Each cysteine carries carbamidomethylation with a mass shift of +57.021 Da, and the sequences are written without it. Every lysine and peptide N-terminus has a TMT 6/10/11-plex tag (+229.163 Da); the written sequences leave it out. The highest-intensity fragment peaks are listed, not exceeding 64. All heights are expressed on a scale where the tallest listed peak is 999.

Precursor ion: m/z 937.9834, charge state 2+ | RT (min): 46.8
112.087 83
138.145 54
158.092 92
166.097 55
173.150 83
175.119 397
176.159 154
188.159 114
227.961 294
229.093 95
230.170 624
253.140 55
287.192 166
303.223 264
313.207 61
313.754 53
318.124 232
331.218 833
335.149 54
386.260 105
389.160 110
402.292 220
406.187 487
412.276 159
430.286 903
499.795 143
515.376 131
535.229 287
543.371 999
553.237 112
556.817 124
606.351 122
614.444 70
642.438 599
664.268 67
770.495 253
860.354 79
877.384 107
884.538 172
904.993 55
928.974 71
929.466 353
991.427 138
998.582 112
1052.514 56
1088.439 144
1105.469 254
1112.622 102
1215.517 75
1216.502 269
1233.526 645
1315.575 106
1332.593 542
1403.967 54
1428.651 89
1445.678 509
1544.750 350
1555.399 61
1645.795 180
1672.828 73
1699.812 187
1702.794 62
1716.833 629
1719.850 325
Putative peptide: TVLVQNNNVEEACR
Match confidence: very strong
Modifications: only the fixed ones
Monoisotopic mass: 1873.9519 Da
Matched intensity: 77%
Backbone bonds with an ion: 13 of 13
Measured neutral mass: 1873.952 Da
Ions assigned: 112.087 (immonium R-NH3); 158.092 (y1-NH3); 175.119 (y1); 229.093 (internal NN); 230.170 (tag ion); 303.223 (a1); 318.124 (y2-NH3); 331.218 (b1); 335.149 (y2); 389.160 (y3-NH3); 402.292 (a2); 406.187 (y3); 412.276 (b2-H2O); 430.286 (b2); 515.376 (a3); 535.229 (y4); 543.371 (b3); 553.237 (y9^2); 614.444 (a4); 642.438 (b4); 664.268 (y5); 770.495 (b5); 860.354 (y7-NH3); 877.384 (y7); 884.538 (b6); 928.974 (parent-H2O^2); 929.466 (parent-NH3^2); 991.427 (y8); 998.582 (b7); 1088.439 (y9-NH3); 1105.469 (y9); 1112.622 (b8); 1215.517 (y10-H2O); 1216.502 (y10-NH3); 1233.526 (y10); 1315.575 (y11-NH3); 1332.593 (y11); 1428.651 (y12-NH3); 1445.678 (y12); 1544.750 (y13)

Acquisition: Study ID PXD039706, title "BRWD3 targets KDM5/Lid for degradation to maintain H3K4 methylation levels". This one is from Drosophila melanogaster. The study asks how the Cul4-DDB1 substrate receptor BRWD3 controls H3K4 methylation in Drosophila. Anti-HA immunoprecipitates from embryos expressing BRWD3-HA and from Oregon-R control embryos (three biological replicates each) were TMT-labelled, pooled and analysed together to find BRWD3 interactors. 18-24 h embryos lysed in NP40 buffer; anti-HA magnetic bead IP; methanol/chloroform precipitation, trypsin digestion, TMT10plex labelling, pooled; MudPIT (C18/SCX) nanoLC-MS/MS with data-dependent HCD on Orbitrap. The sample: material: embryos; time: 18-24 h after egg laying; extract: anti-HA immunoprecipitation; mixed conditions: BRWD3-HA IP and Oregon-R control IP, 3 replicates each. Digested with trypsin. Acquisition: HCD on Orbitrap Fusion.